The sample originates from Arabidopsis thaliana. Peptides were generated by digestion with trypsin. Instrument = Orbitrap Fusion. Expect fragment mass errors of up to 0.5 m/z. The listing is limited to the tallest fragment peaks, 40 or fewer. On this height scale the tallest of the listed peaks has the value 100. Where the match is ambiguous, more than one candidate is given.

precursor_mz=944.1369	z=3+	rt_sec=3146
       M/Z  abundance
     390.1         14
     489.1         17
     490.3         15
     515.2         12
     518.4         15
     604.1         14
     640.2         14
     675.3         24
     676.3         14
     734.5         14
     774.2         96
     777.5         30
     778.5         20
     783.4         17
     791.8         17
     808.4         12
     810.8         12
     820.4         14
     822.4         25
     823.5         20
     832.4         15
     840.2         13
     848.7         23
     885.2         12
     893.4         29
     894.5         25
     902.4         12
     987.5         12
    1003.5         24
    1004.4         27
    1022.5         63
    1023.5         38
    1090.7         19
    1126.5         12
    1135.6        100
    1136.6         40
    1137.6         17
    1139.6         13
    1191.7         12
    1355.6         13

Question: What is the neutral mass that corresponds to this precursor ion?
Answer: M = (m/z − 1.00728) × 3 = 2829.389 Da.

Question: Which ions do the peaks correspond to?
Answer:
- 390.1: y4
- 489.1: y5
- 518.4: b4
- 675.3: y7
- 676.3: y7 isotope
- 791.8: b13++
- 820.4: y15++
- 822.4: y8
- 848.7: b14++
- 893.4: y9
- 902.4: b7
- 1003.5: b8
- 1004.4: y10-H2O
- 1022.5: y10
- 1023.5: y10 isotope
- 1135.6: y11
- 1136.6: y11 isotope
- 1191.7: b10

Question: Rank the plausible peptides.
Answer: KLEFPWTTSTYNNIIEAFADVGDAK
Confidence: 99%